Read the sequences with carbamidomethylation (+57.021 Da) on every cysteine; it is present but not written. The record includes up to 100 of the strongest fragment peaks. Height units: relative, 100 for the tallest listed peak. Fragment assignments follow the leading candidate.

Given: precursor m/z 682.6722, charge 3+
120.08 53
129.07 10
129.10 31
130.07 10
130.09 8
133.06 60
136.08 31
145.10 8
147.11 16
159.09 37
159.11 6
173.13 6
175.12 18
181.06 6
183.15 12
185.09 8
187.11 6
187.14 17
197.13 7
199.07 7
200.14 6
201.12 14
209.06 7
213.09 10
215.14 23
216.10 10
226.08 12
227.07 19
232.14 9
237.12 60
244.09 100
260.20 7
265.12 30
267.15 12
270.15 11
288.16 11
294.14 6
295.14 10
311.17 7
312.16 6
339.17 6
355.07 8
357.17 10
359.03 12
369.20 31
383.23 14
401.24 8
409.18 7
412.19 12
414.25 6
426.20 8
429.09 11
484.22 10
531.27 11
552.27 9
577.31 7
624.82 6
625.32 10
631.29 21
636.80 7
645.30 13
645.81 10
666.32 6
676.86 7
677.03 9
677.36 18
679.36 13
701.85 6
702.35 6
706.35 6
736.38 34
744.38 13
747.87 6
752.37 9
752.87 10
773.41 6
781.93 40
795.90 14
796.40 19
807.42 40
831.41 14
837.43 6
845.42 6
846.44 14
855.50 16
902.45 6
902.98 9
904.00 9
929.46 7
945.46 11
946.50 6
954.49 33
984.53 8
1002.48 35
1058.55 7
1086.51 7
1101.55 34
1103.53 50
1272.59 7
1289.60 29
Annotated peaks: 175.12 = y1+; 232.14 = y2+; 369.20 = y3+; 484.22 = y4+; 631.29 = y5+; 744.38 = y6+; 831.41 = y7+; 945.46 = y8+; 1002.48 = y9+; 1103.53 = y10+; 552.27 = y10++; 1289.60 = y11+; 645.30 = y11++; 701.85 = y12++; 752.37 = y13++; 845.42 = y15++; 244.09 = b2+; 357.17 = b3+; 1101.55 = b10+; 1086.51 = y10-NH3+; 1272.59 = y11-NH3+; 636.80 = y11-NH3++; 226.08 = b2-H2O+; 227.07 = b2-NH3+; 339.17 = b3-H2O+; 426.20 = b4-H2O+; 216.10 = a2+; 401.24 = int LSVT; 120.08 = immonium F; 159.09 = immonium W; 702.35 = y12++ 13C; 752.87 = y13++ 13C
Match: DQLSVTLWTGNSIFDHGR 0.99
Formula: C90H136N26O29
Calculated monoisotopic mass: 2044.9967 Da
Error: -0.9 ppm
Intensity explained: 40%
Bond coverage: 15 of 17
From protein: C1q domain-containing protein (LOC127368403, A0A8C4E9R9)
Position in protein: 153-170
Species: Dicentrarchus labrax
Observed mass: 2044.995 Da
Termini: one end was not made by the enzyme
Residues whose order the peaks leave open: D1-Q2, S4-V5

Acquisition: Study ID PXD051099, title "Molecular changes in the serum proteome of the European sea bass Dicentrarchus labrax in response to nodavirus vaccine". Sample source (organism): Dicentrarchus labrax. Recorded for this sample: material: blood serum. Proteolysis: trypsin. The experiment used Orbitrap Exploris 480 as its mass spectrometer.